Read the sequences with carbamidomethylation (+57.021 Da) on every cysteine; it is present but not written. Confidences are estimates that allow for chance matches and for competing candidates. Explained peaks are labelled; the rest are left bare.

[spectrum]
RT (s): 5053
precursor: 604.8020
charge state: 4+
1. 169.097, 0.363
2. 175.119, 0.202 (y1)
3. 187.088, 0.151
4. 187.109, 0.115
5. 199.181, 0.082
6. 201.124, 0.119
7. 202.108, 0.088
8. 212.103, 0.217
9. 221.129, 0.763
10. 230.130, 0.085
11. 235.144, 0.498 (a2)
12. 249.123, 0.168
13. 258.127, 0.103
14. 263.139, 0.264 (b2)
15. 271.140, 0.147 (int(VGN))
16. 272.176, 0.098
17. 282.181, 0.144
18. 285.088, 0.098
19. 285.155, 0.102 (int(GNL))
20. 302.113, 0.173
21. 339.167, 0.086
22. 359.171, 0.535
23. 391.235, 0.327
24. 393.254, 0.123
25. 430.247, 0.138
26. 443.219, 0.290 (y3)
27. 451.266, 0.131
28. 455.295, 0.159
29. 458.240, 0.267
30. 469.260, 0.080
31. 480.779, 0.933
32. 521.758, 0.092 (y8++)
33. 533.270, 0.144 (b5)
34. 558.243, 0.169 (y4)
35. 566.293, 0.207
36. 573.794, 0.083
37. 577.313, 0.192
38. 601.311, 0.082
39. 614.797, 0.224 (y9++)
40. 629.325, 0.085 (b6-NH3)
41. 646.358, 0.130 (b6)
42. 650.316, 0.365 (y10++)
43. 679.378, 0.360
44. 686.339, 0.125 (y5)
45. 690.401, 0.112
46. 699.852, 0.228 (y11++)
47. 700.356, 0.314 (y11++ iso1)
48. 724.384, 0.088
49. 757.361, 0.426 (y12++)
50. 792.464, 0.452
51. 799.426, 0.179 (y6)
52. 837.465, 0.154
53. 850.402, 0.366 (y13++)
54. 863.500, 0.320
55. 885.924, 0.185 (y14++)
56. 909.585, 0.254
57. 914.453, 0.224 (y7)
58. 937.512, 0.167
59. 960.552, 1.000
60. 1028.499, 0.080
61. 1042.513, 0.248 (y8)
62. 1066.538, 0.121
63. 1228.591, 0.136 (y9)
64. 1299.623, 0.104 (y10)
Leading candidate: VYVGNLAWDVAWQDLKDHMR
Conf.: 99%
Modifications: none
Molecular formula: C110H162N30O30S
Precursor mass error: -0.2 ppm
Explained intensity: 36%
Backbone bonds with an ion: 15 of 19
Measured neutral mass: 2415.179 Da
Further peaks fit a co-eluting peptide: TFPALLDLYR/2 at m/z 604.84, with 249.123 b2 | 451.266 y3 | 566.293 y4 | 679.378 y5 | 792.464 y6 | 863.500 y7 | 960.552 y8

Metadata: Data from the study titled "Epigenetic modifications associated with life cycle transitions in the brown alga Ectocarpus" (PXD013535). Source species: Ectocarpus siliculosus. Cleavage enzyme: trypsin. Instrument = Q Exactive HF-X; fragmentation = HCD.